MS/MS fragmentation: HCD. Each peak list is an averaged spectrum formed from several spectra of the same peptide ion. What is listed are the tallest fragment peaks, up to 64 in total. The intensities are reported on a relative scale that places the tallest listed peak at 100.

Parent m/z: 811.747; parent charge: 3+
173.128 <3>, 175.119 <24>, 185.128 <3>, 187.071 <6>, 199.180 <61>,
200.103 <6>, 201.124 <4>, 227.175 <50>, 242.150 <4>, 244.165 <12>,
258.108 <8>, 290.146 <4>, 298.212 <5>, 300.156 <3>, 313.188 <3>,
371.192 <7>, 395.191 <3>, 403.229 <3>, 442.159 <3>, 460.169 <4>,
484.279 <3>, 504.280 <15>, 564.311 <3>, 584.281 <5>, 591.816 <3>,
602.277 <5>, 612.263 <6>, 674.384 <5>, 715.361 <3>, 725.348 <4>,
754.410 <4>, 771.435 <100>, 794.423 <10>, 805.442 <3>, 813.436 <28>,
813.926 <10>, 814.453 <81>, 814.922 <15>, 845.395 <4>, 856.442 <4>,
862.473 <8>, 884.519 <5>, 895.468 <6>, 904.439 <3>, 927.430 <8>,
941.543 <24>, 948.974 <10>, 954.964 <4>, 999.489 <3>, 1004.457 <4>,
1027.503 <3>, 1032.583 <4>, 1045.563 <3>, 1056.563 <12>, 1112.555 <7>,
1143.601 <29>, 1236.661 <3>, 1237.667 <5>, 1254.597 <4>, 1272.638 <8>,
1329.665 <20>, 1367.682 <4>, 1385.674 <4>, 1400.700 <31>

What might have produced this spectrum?
DGLDSYRLIAGESDGLPGITIDR (99%)

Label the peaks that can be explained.
y1 at 175.119, int IA at 185.128, int GE at 187.071, int LI-CO at 199.180, int LI at 227.175, int IAG at 242.150, int AGE at 258.108, y2 at 290.146, int LIA at 298.212, int IAGE at 371.192, y3 at 403.229, y4 at 504.280, y6 at 674.384, y7-NH3 at 754.410, y7 at 771.435, y8 at 884.519, y9 at 941.543, y10 at 1056.563, y11 at 1143.601, y12 at 1272.638, y13 at 1329.665, y14 at 1400.700